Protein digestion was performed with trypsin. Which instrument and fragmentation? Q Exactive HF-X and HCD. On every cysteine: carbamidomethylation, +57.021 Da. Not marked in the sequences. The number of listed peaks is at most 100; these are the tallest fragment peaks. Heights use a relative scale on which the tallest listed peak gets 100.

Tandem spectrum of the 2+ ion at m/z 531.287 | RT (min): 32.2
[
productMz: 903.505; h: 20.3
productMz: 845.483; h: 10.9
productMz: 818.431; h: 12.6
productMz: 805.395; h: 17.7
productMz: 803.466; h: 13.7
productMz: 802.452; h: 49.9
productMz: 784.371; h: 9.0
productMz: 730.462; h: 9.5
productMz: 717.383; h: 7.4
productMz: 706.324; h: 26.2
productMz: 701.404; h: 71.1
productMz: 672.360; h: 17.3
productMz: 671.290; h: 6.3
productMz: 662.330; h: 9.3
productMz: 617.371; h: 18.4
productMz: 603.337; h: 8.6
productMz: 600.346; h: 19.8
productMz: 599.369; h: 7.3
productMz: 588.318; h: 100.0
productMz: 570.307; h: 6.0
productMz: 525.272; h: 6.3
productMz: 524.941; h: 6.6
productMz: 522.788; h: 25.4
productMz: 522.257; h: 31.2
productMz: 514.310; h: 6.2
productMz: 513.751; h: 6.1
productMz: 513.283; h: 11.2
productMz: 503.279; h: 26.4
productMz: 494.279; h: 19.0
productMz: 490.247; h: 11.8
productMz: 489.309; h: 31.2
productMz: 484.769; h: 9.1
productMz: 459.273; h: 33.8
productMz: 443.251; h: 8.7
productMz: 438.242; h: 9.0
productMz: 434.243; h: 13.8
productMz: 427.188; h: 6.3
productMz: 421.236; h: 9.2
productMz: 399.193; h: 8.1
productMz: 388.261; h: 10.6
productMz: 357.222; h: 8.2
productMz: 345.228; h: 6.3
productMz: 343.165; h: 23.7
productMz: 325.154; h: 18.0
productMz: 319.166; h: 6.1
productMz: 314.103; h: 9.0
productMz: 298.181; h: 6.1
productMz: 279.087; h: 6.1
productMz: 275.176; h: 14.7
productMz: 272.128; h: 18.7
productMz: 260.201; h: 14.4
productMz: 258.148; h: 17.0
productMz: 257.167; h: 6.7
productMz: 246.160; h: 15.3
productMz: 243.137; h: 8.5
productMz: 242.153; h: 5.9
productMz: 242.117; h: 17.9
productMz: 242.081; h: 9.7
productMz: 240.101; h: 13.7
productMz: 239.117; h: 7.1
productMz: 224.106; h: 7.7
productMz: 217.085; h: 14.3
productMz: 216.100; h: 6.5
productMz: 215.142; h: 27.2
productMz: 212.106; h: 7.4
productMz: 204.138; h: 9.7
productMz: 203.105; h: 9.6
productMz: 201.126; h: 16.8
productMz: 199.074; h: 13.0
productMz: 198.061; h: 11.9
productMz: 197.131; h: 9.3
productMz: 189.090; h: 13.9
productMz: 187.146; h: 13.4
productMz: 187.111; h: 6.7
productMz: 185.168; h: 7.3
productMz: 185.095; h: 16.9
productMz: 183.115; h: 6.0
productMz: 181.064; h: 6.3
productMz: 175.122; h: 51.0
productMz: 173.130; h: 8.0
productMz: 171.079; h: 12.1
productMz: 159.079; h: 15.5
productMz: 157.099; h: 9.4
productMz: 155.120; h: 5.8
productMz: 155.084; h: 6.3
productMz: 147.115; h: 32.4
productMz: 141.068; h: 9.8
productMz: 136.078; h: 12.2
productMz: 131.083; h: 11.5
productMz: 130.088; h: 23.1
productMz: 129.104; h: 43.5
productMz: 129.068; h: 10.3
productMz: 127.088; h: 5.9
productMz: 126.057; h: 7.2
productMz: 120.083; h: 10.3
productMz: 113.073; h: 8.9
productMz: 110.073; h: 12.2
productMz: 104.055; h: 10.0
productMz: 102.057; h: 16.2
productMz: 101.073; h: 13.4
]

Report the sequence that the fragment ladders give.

Given a precursor m/z of 531.287 and a charge of 2+, the neutral mass equals 1060.559 Da.

y series, read from the C-terminus, beginning at water plus a proton (19.018):
y1 175.122: +156.104 = R
y2 246.160: +71.038 = A
y3 345.228: +99.068 = V
y4 459.273: +114.045 = N
y5 588.318: +129.045 = E
y6 701.404: +113.086 = L/I
y7 802.452: +101.048 = T
y8 903.505: +101.053 = T
Whole peptide (MH+) minus the last y ion: 158.06 = a gap (could be A + S, or G + T, in either order)

What the steps support is [gap 158.06]TTLENVAR; they leave the rest open. L = Leu or Ile.

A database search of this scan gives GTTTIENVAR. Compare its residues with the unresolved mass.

GT weighs 158.069, for the gap of 158.06.
Its calculated mass is 1060.551 Da, and the precursor gives 1060.559.

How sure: 85%
Marked peaks: 102.057 imm. E | 131.083 a2 | 141.068 b2-18 | 159.079 b2 | 175.122 y1 | 242.117 b3-18 | 246.160 y2 | 343.165 b4-18 | 345.228 y3 | 443.251 y8-18^2 | 459.273 y4 | 570.307 y5-18 | 588.318 y5 | 701.404 y6 | 802.452 y7 | 903.505 y8